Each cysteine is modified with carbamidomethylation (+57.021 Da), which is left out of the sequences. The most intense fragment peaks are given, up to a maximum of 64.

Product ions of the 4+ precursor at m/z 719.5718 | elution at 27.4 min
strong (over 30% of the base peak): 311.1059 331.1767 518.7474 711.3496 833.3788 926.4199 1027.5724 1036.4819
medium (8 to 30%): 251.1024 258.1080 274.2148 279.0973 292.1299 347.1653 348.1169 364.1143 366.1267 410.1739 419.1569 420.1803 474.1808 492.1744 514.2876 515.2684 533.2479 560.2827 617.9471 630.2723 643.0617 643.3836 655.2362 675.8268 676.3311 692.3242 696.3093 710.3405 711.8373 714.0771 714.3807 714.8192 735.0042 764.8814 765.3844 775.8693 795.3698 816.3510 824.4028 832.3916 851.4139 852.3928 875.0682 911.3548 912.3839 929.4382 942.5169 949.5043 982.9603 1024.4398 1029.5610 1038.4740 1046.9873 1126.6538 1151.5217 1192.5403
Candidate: SM[Oxidation]EQYQQLWDEAAKDPDKYWGDR
Confidence: 99%
Also possible: n/a
PTMs: oxidation on M2 | Chemical formula: C126H179N33O43S | Calculated monoisotopic mass: 2874.2555 Da | Mass error: +0.9 ppm | Backbone bonds with an ion: 16 of 22 | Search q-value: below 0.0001 | Observed mass: 2874.258 Da | Order not fixed by the main ion series: S1-E3, A13-K14, P16-D17, G21-R23
Fragment assignments:
258.11 → EQ internal
292.13 → QY internal
347.17 → y3
364.11 → b3
492.17 → b4
518.75 → y8^2
533.25 → y4
617.95 → y15^3
655.24 → b5
675.83 → y11^2
676.33 → y11^2 isotope
696.31 → y5
711.35 → y12^2
775.87 → y13^2
795.37 → y19^3
824.40 → y6
833.38 → y14^2
911.35 → b7
926.42 → y15^2
982.96 → y16^2
1024.44 → b8
1036.48 → y8
1038.47 → y17-NH3^2
1046.99 → y17^2
1151.52 → y9
1192.54 → y19^2

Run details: The sample was prepared from Myxococcus xanthus. Conditions of this sample: material: cells; treatment: biotin 100 µM and cephalexin 35 µg/ml; time: 4 h; medium: 1% CTT liquid medium; extract: streptavidin enrichment of biotinylated proteins, on-bead tryptic digest. The digesting enzyme was trypsin. Acquired on Orbitrap Exploris 480 with HCD.